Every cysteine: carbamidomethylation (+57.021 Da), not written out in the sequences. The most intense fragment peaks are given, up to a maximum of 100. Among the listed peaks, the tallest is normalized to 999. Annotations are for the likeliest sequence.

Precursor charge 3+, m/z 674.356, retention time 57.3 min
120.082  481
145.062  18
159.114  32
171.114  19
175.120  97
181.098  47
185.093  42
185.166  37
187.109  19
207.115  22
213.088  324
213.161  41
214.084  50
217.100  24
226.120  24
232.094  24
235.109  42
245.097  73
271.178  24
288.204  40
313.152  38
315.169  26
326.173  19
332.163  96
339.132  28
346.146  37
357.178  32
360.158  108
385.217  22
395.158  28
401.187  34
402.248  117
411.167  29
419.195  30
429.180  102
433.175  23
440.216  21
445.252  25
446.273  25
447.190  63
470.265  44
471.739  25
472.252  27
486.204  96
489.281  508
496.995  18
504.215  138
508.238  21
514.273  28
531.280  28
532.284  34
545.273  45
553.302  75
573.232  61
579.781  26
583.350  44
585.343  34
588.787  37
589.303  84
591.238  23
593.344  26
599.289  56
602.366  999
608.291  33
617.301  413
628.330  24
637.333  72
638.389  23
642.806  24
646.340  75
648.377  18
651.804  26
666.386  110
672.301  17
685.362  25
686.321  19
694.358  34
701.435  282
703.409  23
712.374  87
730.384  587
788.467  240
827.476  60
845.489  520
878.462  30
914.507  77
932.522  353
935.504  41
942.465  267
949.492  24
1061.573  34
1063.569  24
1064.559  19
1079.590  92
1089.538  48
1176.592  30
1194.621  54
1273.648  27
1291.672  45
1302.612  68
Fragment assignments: {"y1 +R": 175.120, "y2 +I": 288.204, "y3 +N": 402.248, "y4 +S": 489.281, "y5 +I": 602.366, "y6 +V": 701.435, "y7 +S": 788.467, "y8 +G": 845.489, "y9 +S": 932.522, "y10 +F": 1079.590, "y11 +D": 1194.621, "y12 +P": 1291.672, "y12++": 646.340, "b2 +M[+15.9949]P": 245.097, "b3 +T": 346.146, "b4 +S": 433.175, "b5 +A": 504.215, "b6 +I": 617.301, "b7 +L": 730.384, "b9 +PD": 942.465, "b10 +F": 1089.538, "y2-NH3": 271.178, "y4-NH3": 472.252, "y5-NH3": 585.343, "y8-H2O": 827.476, "y9-H2O": 914.507, "y10-H2O": 1061.573, "y11-NH3++": 589.303, "y12-H2O++": 637.333, "b2-CH4SO": 181.098, "b5-CH4SO": 440.216, "b5-H2O": 486.204, "b6-CH4SO": 553.302, "b6-H2O": 599.289, "b7-CH4SO": 666.386, "b7-H2O": 712.374, "b9-CH4SO": 878.462, "b13-H2O": 1302.612, "a2": 217.100, "int(SG)": 145.062, "int(SV-CO)": 159.114, "int(PD-CO)": 185.093, "int(VI-CO)": 185.166, "int(SV)": 187.109, "int(FS-CO)": 207.115, "int(PD)": 213.088, "int(VI)": 213.161, "int(SGS-H2O)": 214.084, "int(SGS)": 232.094, "int(FS)": 235.109, "int(ISN)": 315.169, "int(LPD)": 326.173, "int(PTSA)": 357.178, "int(PDF)": 360.158, "int(PDFS)": 447.190, "int(PTSAI)": 470.265, "int(PTSAIL)": 583.350, "imm F": 120.082}
Suggested sequence: M[+15.9949]PTSAILPDFSGSVISNIR, 99%
PTMs: oxidation on M1
Cleavages seen: 17 of 18
Species: Homo sapiens
Precursor neutral mass: 2020.046 Da

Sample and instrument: The sample analysed here came from Homo sapiens. Protein digestion was performed with trypsin. Peptides were fragmented with HCD.